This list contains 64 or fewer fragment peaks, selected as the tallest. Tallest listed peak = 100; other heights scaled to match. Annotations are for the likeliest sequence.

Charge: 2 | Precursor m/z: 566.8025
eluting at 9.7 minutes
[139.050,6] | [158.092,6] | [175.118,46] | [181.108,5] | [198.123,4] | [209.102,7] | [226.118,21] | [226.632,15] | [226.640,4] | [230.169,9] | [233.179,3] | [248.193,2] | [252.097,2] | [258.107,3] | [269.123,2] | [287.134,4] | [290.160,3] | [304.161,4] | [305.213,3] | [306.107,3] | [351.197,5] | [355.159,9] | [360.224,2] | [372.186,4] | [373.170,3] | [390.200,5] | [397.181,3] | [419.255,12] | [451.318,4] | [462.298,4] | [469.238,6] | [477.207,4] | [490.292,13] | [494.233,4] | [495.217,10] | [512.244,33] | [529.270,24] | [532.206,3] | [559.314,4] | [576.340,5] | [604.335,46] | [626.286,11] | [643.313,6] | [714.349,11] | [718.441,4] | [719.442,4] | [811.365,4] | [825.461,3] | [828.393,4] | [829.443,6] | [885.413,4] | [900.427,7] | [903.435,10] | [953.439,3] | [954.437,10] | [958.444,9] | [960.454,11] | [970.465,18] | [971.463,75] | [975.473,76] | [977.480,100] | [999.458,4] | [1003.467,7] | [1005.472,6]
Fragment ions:
175.118,y1 +R
304.161,y2 +E
529.270,y4 +PQ
643.313,y5 +N
714.349,y6 +A
419.255,b1 +(tmtpro)-N
490.292,b2 +A
604.335,b3 +N
829.443,b5 +PQ
158.092,y1-NH3
287.134,y2-NH3
512.244,y4-NH3
626.286,y5-NH3
462.298,a2
576.340,a3
355.159,internal PQE
305.213,whole tag
Top candidate: (tmtpro)-NANPQER (almost certain)
Elemental formula: C40[13C]7H78N14[15N]2O16
Calculated monoisotopic mass: 1131.5957 Da
Intensity explained: 33%
Taxon: Mus musculus
Neutral mass: 1131.590 Da
Stretches of unproven order: P4-Q5

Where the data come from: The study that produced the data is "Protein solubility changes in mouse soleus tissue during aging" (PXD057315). The sample is from Mus musculus. Sample conditions: run type: fraction series; material: soleus muscle; fraction: 30. Cleaved with trypsin. The peptide ions were fragmented by HCD; the mass spectrometer was Orbitrap Exploris 480.